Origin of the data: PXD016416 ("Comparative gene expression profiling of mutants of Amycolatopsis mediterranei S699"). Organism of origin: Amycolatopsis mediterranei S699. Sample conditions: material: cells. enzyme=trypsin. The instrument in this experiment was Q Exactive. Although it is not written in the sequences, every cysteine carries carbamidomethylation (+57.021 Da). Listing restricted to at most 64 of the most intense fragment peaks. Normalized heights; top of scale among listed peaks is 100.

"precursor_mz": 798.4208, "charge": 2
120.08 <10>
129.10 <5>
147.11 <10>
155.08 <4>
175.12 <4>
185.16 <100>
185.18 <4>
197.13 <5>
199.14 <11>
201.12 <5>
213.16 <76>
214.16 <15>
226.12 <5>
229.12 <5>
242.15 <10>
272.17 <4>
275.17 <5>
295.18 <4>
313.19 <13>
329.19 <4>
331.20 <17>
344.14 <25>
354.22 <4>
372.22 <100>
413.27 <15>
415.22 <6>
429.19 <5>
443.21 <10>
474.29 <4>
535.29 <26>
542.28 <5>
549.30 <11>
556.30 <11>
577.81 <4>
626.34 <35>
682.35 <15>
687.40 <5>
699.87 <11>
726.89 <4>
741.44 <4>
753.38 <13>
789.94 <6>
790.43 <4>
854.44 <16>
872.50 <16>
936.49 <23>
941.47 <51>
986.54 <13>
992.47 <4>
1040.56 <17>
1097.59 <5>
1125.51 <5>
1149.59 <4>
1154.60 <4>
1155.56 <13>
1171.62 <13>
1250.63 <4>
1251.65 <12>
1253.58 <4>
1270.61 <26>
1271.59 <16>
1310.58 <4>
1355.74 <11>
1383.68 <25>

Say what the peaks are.
y1 (147.11), y3 (275.17), y4 (372.22), y5 (535.29), y6 (682.35), y8 (854.44), y9 (941.47), y11 (1155.56), y13 (1383.68), b2 (213.16), b5 (556.30), y1-H2O (129.10), y2-NH3 (201.12), a2 (185.16), int PG (155.08), int PGA (226.12), int LD (229.12), int LDD (344.14), int LDDV (443.21), imm F (120.08)

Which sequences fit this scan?
  VILDDVSTAFYPGAK (99%)

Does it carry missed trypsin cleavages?
No, none.

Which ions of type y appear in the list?
y1, y3, y4, y5, y6, y8, y9, y11 and y13.